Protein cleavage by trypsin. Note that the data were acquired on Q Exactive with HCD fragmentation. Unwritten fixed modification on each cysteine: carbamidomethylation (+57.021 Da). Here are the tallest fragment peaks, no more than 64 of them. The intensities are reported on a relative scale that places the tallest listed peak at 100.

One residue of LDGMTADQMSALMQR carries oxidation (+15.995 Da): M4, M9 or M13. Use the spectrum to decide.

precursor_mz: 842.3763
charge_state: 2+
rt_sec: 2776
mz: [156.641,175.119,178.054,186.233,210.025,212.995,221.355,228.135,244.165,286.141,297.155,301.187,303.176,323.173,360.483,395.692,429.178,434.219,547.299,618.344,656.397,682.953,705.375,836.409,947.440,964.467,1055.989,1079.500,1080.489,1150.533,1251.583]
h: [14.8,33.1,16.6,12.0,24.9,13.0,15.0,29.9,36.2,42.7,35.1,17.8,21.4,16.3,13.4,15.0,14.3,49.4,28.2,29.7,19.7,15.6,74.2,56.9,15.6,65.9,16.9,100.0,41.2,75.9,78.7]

The site turns out to be M4: LDGM(ox)TADQMSALMQR. The assignment to M4 agrees with y9 at 1079.500, y10 at 1150.533 and y11 at 1251.583, while the assignment to M9 does not. Ion(s) y9 at 1079.500, y10 at 1150.533 and y11 at 1251.583: match for M4, no match for M13.

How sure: confident
Ion assignments:
| m/z | ion |
|---|---|
| 1079.50 | y9 |
| 1251.58 | y11 |
| 1150.53 | y10 |
| 705.38 | y6 |
| 964.47 | y8 |
| 836.41 | y7 |
| 434.22 | y3 |
| 286.14 | b3 |
| 175.12 | y1 |
| 618.34 | y5 |
| 547.30 | y4 |
| 303.18 | y2 |
| 947.44 | y8-NH3 |